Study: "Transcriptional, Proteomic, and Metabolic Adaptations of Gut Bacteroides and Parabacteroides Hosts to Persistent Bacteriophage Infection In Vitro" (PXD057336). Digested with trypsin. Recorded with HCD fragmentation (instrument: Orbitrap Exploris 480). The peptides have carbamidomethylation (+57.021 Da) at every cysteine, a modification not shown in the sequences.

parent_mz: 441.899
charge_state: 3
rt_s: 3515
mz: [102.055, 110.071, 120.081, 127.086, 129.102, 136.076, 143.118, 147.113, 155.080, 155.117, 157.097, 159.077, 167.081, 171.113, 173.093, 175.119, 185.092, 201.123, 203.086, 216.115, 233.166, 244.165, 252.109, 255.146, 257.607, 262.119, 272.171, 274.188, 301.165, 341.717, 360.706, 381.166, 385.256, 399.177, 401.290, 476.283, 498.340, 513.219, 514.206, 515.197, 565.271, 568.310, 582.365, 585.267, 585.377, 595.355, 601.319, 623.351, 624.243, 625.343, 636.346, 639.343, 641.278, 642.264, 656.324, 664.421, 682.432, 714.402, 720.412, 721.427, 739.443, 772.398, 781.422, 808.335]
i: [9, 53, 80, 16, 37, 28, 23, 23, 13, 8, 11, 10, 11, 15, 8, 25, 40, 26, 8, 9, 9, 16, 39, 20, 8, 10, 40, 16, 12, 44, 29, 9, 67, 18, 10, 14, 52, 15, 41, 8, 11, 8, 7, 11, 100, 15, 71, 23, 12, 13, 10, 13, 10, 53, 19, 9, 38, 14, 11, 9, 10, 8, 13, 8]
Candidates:
#1 HNFN[+0.9840]AGPSILPR (confidence 98%)
PTMs: deamidation on N4
Formula: C59H90N18O17
Explained intensity: 61%
Backbone bonds with an ion: 10 of 11
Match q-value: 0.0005
Annotation:
175.119 → y1
272.171 → y2
385.256 → y3
498.340 → y4
585.377 → y5
682.432 → y6
341.717 → y6++
739.443 → y7
252.109 → b2
399.177 → b3
514.206 → b4
257.607 → b4++
642.264 → b6
255.146 → y2-NH3
664.421 → y6-H2O
721.427 → y7-H2O
381.166 → b3-H2O
624.243 → b6-H2O
808.335 → b8-H2O
127.086 → int. GP-CO
155.080 → int. GP
157.097 → int. PS-CO
167.081 → int. PS-H2O
185.092 → int. PS
201.123 → int. SI
262.119 → int. NF
110.071 → imm. H
120.081 → imm. F